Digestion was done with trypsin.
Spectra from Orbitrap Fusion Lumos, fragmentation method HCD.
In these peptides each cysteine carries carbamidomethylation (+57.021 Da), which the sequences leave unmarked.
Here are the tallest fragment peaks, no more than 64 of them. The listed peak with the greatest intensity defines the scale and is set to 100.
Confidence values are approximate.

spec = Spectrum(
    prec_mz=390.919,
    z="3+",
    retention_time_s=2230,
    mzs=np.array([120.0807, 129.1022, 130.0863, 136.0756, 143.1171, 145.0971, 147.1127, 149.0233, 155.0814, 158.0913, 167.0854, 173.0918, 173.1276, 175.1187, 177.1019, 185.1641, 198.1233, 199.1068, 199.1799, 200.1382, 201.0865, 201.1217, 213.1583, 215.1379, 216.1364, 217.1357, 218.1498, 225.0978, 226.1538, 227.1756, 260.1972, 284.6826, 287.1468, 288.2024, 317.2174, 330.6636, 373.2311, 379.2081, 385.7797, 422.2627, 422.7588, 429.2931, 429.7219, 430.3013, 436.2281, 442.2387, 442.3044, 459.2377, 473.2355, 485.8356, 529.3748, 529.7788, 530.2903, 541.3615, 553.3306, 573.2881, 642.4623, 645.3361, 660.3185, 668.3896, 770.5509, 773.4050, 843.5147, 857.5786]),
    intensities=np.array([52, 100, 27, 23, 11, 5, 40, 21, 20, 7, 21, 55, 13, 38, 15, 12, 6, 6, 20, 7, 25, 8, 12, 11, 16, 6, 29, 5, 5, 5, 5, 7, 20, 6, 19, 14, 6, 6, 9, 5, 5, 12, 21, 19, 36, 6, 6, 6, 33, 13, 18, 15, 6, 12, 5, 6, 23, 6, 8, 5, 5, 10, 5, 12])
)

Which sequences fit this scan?
AELSKLVIVAK, very strong

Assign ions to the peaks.
147.1127 = y1 +K; 218.1498 = y2 +A; 317.2174 = y3 +V; 430.3013 = y4 +I; 529.3748 = y5 +V; 642.4623 = y6 +L; 770.5509 = y7 +K; 385.7797 = y7²⁺; 857.5786 = y8 +S; 429.2931 = y8²⁺; 485.8356 = y9²⁺ +L; 201.0865 = b2 +AE; 129.1022 = y1-H2O; 130.0863 = y1-NH3; 200.1382 = y2-H2O; 201.1217 = y2-NH3; 173.0918 = a2; 442.3044 = int. LSKL

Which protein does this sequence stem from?
Myeloid-derived growth factor (MYDGF, Q969H8), residues 157 to 167.

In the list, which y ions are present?
y1, y2, y3, y4, y5, y6, y7, y8 and y9.

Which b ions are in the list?
b2.